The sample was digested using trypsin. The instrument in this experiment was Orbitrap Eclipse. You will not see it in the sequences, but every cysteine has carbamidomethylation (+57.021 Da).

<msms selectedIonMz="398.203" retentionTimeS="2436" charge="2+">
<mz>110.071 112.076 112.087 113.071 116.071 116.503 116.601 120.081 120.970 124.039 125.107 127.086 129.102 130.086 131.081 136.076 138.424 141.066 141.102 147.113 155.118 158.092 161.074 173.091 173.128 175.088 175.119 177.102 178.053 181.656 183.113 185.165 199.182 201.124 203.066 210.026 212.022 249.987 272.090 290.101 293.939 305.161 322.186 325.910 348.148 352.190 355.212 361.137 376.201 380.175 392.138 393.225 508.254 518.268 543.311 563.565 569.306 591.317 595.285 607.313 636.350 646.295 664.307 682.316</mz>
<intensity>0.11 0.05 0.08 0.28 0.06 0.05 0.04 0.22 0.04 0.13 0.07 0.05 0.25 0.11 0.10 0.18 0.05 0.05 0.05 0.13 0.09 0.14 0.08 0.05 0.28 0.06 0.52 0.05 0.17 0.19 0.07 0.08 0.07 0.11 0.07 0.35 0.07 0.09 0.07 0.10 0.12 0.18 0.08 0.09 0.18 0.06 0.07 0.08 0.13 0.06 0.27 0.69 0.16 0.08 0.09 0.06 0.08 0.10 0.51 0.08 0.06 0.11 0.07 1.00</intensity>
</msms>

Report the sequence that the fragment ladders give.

From precursor m/z 398.203 and charge 2+, the neutral mass comes to 794.391 Da.

We read the y series from the C-terminus, starting from water plus a proton (19.018):
y1 175.119: +156.101 = R
y2 322.186: +147.067 = F
y3 393.225: +71.039 = A
y4 508.254: +115.029 = D
y5 595.285: +87.031 = S
y6 682.316: +87.031 = S
From the end of the y ladder to the whole peptide (MH+): 113.08 = L/I

matched_peptide = LSSDAFR; calculated_mass = 794.392 Da. Caveat: nothing in these steps tells L from I.

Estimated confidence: 0.99
Labelled peaks: y1 175.119, y2 322.186, y3 393.225, y4 508.254, y5 595.285, y6 682.316, b2 201.124, y1-NH3 158.092, y2-NH3 305.161, y3-NH3 376.201, y6-H2O 664.307, b2-H2O 183.113, a2 173.128, SD internal 203.066, SSD-H2O internal 272.090, SSD internal 290.101, SSDA internal 361.137, imm R-NH3 112.087, imm F 120.081